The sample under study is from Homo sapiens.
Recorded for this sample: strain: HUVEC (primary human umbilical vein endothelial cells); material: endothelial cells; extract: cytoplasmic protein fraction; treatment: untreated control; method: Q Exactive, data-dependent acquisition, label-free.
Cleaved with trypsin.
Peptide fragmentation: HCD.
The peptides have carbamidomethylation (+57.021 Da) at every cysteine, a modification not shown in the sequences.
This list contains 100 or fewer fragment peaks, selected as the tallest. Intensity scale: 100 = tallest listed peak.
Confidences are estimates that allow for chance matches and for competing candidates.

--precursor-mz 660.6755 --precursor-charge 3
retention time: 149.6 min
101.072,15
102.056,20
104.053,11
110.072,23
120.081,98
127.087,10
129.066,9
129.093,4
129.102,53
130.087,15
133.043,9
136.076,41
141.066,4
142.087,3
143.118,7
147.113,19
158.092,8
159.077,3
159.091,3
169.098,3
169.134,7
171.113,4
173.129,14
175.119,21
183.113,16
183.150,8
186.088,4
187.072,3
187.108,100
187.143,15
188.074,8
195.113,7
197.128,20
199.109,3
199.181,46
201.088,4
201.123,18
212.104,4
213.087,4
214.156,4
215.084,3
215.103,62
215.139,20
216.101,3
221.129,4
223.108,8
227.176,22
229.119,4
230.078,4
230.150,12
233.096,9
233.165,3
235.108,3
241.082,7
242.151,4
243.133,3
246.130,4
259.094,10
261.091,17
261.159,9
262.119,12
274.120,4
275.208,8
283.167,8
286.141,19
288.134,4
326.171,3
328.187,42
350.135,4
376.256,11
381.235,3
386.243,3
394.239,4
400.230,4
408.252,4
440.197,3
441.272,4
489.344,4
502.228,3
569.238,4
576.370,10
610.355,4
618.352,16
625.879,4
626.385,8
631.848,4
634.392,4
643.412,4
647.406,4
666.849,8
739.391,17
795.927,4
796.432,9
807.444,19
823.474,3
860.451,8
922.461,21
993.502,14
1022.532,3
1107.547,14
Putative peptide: DVILLGDFNADCASLTKK, firm, 99%
PTMs: only the fixed ones
Formula: C86H142N22O29S
Precursor error: +0.7 ppm
Share of listed intensity explained: 43%
Organism: Homo sapiens
Measured neutral mass: 1979.005 Da
Fragment matches:
- y1, 147.113
- y2, 275.208
- y3, 376.256
- y4, 489.344
- y5, 576.370
- y6, 647.406
- y7, 807.444
- y8, 922.461
- y9, 993.502
- y10, 1107.547
- b2, 215.103
- b3, 328.187
- b4, 441.272
- y1-H2O, 129.102
- y1-NH3, 130.087
- a2, 187.108
- internal-LGD, 286.141
- imm F, 120.081
- imm C(cam), 133.043